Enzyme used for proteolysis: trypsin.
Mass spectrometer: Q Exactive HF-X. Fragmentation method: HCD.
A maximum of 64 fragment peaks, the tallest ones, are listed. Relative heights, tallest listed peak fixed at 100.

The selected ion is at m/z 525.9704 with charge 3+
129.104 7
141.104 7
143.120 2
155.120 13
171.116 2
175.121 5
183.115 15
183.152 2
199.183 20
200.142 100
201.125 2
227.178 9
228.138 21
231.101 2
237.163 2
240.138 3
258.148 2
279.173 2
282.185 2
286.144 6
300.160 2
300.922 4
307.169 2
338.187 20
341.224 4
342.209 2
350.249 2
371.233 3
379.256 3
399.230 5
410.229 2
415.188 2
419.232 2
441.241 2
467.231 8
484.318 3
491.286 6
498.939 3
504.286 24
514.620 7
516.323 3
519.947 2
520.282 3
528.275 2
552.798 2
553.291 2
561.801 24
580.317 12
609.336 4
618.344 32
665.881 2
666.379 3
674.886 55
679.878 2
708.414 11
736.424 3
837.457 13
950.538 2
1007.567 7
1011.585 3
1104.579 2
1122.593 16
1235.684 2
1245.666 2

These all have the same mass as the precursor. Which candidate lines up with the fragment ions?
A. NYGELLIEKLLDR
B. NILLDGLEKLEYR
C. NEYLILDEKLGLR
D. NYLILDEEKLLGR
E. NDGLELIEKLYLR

Result: B, NILLDGLEKLEYR. b and y ions with a match: 2 for A, 17 for B, 1 for C, 2 for D and 1 for E.

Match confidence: 0.99
Ion assignments:
mz,ion
143.120,int. GL-CO
171.116,int. GL
175.121,y1
199.183,int. IL-CO
200.142,a2
227.178,int. IL
228.138,b2
240.138,int. EK-H2O
258.148,int. EK
286.144,int. LDG
300.160,int. GLE
338.187,y2
341.224,b3
342.209,int. LLD
371.233,int. LEK
399.230,int. LLDG
410.229,y6-H2O^2+
415.188,int. DGLE
419.232,y6^2+
467.231,y3
484.318,int. LEKL
504.286,y8^2+
552.798,y9-H2O^2+
553.291,y9-NH3^2+
561.801,y9^2+
580.317,y4
609.336,b6-NH3
618.344,y10^2+
665.881,y11-H2O^2+
666.379,y11-NH3^2+
674.886,y11^2+
708.414,y5
837.457,y6
950.538,y7
1007.567,y8
1104.579,y9-H2O
1122.593,y9
1235.684,y10